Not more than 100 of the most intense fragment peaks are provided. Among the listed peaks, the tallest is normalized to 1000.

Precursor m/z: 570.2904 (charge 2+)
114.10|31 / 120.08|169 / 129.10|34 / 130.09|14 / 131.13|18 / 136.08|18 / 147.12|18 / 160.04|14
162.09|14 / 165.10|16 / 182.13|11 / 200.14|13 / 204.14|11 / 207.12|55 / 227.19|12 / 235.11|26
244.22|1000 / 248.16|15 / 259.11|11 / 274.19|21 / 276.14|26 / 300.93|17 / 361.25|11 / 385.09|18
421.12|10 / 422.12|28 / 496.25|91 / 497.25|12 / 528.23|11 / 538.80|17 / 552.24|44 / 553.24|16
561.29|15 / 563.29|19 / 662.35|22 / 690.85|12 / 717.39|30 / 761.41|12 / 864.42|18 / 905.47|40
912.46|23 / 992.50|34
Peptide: FSGSEEAAITK
Conf.: very high
Not ruled out: none close
Mods: none | Elemental formula: C49H78N12O19 | Precursor error: +13.7 ppm | Bond coverage: 6 of 10 | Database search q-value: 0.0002 | Species: Carnobacterium divergens | Measured neutral mass: 1138.566 Da | Stretches of unproven order: G3-S4, E5-A8
Peak identities:
F immonium: 120.08
y1-H2O: 129.10
y1-NH3: 130.09
y1: 147.12
a2: 207.12
b2: 235.11
y2: 248.16
y3: 361.25
p-H2O++: 561.29
y7: 761.41
y9: 905.47
y10: 992.50

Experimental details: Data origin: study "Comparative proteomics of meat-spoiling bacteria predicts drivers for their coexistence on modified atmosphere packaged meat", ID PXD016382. Sample details: material: bacterial cells; medium: meat simulation medium; time: exponential growth phase. The proteins were cleaved with trypsin. Instrument: Q Exactive HF-X; fragmentation: HCD.